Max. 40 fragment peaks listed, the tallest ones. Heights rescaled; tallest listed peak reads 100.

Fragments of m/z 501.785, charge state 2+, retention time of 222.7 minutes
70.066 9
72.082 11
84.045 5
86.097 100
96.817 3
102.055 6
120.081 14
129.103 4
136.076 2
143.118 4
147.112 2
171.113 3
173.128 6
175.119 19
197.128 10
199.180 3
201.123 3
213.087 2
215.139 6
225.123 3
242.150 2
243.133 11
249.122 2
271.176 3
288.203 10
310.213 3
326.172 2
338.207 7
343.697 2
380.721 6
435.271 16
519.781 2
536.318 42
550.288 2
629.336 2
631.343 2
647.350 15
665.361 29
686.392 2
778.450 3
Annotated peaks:
immonium L/I 86.097
y4 536.318
y5 665.361
y1 175.119
y3 435.271
y5-H2O 647.350
immonium F 120.081
internal LE 243.133
y2 288.203
a2 197.128
b3 338.207
immonium E 102.055
internal LE-CO 215.139
y6-H2O^2+ 380.721
a1 84.045
y6 778.450
a3 310.213
b2 225.123
y2-NH3 271.176
b5-H2O 550.288
internal TF 249.122
Candidates:
* (pyro)-QLLETFLR (confident, 99%)
Explained intensity: 83% | Backbone bonds with an ion: 6 of 7 | Observed mass: 1001.555 Da | Residues whose order the peaks leave open: Q1-L2

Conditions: The sample: organism: Synechococcus; treatment: cyanophage infection. Cleaved with trypsin. Acquisition: HCD on Q Exactive.